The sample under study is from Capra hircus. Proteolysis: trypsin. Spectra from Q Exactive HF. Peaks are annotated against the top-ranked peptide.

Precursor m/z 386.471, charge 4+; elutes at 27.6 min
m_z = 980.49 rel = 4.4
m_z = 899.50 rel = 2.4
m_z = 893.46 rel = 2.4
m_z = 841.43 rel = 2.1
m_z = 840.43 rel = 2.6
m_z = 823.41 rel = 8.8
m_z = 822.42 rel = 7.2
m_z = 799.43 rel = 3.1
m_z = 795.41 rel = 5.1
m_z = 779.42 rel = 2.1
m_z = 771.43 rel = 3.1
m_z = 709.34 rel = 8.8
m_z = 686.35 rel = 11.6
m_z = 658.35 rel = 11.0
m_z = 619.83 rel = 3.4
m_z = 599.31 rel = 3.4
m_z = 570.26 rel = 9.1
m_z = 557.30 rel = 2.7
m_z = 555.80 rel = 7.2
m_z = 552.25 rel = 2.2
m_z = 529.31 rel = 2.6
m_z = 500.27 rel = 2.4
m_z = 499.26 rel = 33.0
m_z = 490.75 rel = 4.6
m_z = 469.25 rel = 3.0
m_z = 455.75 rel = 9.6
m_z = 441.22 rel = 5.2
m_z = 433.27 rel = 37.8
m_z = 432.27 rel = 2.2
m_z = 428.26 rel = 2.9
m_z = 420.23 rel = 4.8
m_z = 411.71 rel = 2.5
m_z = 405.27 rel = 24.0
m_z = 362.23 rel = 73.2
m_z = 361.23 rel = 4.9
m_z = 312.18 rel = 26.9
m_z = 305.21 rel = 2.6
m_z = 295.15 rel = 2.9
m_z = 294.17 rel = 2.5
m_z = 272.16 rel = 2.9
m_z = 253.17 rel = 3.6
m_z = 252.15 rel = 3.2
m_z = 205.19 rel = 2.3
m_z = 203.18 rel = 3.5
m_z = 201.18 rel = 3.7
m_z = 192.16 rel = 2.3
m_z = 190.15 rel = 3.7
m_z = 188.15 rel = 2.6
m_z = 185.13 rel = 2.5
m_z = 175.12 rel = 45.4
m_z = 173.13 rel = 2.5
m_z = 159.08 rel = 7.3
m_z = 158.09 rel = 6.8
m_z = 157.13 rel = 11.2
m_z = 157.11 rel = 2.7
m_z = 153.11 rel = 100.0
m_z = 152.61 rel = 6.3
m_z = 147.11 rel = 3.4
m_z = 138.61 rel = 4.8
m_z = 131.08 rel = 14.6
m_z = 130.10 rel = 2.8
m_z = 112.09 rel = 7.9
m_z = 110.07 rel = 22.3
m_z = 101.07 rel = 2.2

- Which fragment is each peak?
  175.12 → y1
312.18 → y2
441.22 → y3
570.26 → y4
420.23 → y6++
455.75 → y7++
499.26 → y8++
555.80 → y9++
362.23 → b1
433.27 → b2
157.11 → y1-H2O
158.09 → y1-NH3
294.17 → y2-H2O
295.15 → y2-NH3
552.25 → y4-H2O
709.34 → y5-NH3
822.42 → y6-NH3
411.71 → y6-NH3++
893.46 → y7-NH3
980.49 → y8-NH3
490.75 → y8-NH3++
405.27 → a2
131.08 → int(SA-CO)
157.13 → int(AL-CO)
159.08 → int(SA)
185.13 → int(AL)
272.16 → int(ALS)
428.26 → int(SALR)
110.07 → immonium H
112.09 → immonium R-NH3
305.21 → tag ion

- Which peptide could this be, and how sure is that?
  #1 [iTRAQ8plex]-GALSALREEHR	99%

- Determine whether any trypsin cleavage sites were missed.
  Count: 1. Location: after R7.

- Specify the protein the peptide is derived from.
  Hepatocyte growth factor-regulated tyrosine kinase substrate (HGS, A0A8C2S6L2), residues 481 to 491.